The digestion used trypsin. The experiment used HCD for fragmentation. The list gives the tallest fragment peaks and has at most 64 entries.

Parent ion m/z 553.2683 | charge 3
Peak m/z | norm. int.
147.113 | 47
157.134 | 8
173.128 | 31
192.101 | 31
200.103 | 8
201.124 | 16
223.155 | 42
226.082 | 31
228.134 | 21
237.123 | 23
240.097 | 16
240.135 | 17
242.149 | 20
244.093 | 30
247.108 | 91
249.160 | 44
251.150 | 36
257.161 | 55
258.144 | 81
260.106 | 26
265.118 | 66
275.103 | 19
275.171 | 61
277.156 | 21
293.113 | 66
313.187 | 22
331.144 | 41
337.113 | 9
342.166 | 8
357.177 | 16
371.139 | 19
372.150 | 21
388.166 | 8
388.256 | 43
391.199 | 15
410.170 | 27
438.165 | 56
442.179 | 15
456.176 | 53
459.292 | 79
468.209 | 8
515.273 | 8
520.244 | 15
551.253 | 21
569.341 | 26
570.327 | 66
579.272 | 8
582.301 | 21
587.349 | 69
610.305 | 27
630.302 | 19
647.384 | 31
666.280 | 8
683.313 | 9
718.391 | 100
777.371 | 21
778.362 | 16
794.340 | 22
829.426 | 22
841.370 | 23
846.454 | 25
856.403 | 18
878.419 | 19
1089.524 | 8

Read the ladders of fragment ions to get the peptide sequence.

The neutral mass is 1656.783 Da for the 3+ precursor at m/z 553.2683.

y series (read from the C-terminus; start 19.018, water plus a proton):
y1 147.113: +128.095 = K
y2 275.171: +128.058 = Q
y3 388.256: +113.085 = L/I
y4 459.292: +71.036 = A
y5 587.349: +128.057 = Q
y6 718.391: +131.042 = M
y7 846.454: +128.063 = Q
Gap from the last y ion to MH+: 811.34 = residues left unassigned

Beginning at a proton (1.007), read the b ions from the N-terminus:
b2 293.113: +292.106 = maybe E + Y; order not shown
b3 456.176: +163.063 = Y

b 456.176 plus y 846.454 differs from the neutral mass plus two protons by 356.17 = residues left unassigned

Together the steps give [gap 292.106]Y[gap 356.17]QMQALQK, with each open stretch written as its mass. Read L as L or I.

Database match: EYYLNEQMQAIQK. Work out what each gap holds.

- EY: calculated 292.106, observed 292.106
- LNE: calculated 356.170, observed 356.17
Whole peptide: calculated 1656.782 Da, measured 1656.783.

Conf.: 99%
Explained peaks: 718.391 y6, 258.144 y2-NH3, 459.292 y4, 587.349 y5, 293.113 b2, 265.118 a2, 570.327 y5-NH3, 275.171 y2, 438.165 b3-H2O, 257.161 y2-H2O, 456.176 b3, 147.113 y1, 249.160 int. YL-CO, 388.256 y3, 331.144 int. MQA, 226.082 int. NE-H2O, 244.093 int. NE, 260.106 int. QM, 846.454 y7, 794.340 b6-H2O, 313.187 int. QAI, 829.426 y7-NH3, 551.253 b4-H2O, 277.156 int. YL, 372.150 int. NEQ, 228.134 int. LN, 242.149 int. IQ, 275.103 b2-H2O, 357.177 int. LNE, 391.199 int. YLN, 388.166 int. QMQ, 666.280 b5-NH3, 200.103 int. QA